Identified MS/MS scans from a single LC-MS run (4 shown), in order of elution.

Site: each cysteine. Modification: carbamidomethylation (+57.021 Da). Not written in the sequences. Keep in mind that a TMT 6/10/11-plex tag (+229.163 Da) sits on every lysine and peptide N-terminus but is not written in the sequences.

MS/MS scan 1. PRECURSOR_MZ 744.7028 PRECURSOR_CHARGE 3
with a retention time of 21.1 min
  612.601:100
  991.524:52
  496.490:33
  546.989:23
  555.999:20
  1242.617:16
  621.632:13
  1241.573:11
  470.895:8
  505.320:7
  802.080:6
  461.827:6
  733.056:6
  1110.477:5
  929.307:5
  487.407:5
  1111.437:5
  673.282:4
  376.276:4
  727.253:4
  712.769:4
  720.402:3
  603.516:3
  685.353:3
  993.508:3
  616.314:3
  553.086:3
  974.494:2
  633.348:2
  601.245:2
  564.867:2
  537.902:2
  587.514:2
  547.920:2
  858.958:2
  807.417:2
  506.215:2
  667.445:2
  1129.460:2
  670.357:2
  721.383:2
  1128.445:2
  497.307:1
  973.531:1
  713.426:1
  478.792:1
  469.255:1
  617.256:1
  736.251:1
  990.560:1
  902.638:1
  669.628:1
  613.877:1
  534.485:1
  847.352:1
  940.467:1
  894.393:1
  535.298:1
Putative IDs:
  M[Oxidation]SQCTSSTIPSSSQEK - 0.90
Explained intensity: 23%
Identified fragments: y1 at 376.276, y2 at 505.320, y4 at 720.402, y5 at 807.417, y7 at 991.524, b9 at 1241.573, y7-H2O at 973.531, y7-NH3 at 974.494, b8-H2O at 1110.477, b8-NH3 at 1111.437

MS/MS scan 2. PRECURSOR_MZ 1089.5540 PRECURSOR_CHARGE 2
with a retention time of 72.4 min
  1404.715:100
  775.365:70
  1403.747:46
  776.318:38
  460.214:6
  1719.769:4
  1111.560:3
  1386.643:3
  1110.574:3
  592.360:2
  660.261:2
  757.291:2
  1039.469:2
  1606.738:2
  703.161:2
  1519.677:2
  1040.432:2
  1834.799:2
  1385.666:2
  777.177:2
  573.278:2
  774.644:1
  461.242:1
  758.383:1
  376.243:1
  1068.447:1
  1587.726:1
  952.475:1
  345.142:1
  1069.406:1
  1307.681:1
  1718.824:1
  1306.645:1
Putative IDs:
  DDLSDPPVASSCISEK - 0.90
Explained intensity: 45%
Identified fragments: y3 at 592.360, y6 at 952.475, y8 at 1110.574, y10 at 1306.645, y11 at 1403.747, y14 at 1718.824, b2 at 460.214, b5 at 775.365, y11-H2O at 1385.666, y11-NH3 at 1386.643, y13-H2O at 1587.726, y8 13C at 1111.560

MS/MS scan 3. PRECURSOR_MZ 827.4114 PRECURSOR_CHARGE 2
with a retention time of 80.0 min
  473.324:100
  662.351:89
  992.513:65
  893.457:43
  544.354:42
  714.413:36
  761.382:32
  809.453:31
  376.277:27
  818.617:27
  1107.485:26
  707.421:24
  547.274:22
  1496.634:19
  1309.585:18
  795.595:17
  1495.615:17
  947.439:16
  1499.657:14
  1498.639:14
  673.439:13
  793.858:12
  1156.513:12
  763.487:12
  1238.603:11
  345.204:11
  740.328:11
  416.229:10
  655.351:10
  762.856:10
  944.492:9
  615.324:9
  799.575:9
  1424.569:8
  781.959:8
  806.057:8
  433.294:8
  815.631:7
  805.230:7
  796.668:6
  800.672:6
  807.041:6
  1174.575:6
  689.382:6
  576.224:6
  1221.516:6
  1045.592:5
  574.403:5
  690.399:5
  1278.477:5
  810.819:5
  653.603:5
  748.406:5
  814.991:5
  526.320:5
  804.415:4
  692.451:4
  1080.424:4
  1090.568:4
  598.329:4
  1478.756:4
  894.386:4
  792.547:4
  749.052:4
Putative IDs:
  DAMDVWCNGK - 0.99
Explained intensity: 30%
Identified fragments: y1 at 376.277, y2 at 433.294, y5 at 893.457, y6 at 992.513, y8 at 1238.603, y9 at 1309.585, b1 at 345.204, b2 at 416.229, b3 at 547.274, b5 at 761.382, b6 at 947.439, b7 at 1107.485, b8 at 1221.516

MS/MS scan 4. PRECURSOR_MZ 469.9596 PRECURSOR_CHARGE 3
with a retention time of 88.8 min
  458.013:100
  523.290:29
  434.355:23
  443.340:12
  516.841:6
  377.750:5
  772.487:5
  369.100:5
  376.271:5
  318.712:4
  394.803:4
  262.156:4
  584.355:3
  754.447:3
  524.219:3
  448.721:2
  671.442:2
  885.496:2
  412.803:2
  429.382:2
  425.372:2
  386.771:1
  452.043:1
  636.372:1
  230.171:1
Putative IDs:
  QLLSTIM[Oxidation]K - 0.85
Explained intensity: 11%
Identified fragments: y1 at 376.271, y2++ at 262.156, y3 at 636.372, y3++ at 318.712, b4 at 671.442, b5 at 772.487, b5-H2O at 754.447, whole tag at 230.171

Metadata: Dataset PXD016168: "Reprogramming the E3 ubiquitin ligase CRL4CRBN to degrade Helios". The sample was obtained from Homo sapiens. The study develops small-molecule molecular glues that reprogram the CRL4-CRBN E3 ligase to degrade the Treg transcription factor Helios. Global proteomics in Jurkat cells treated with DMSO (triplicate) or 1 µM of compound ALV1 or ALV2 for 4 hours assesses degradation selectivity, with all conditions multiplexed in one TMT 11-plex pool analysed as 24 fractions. Recorded for this sample: run type: fraction series; strain: Jurkat; material: cells; health: T-cell acute lymphoblastic leukemia cell line; time: 4 hours; tmt channels: vehicle (DMSO) x3, ALV1 1 µM, ALV2 1 µM; fraction: 6. Digestion was done with trypsin. Precursors were fragmented using CID; instrument: Orbitrap Fusion Lumos.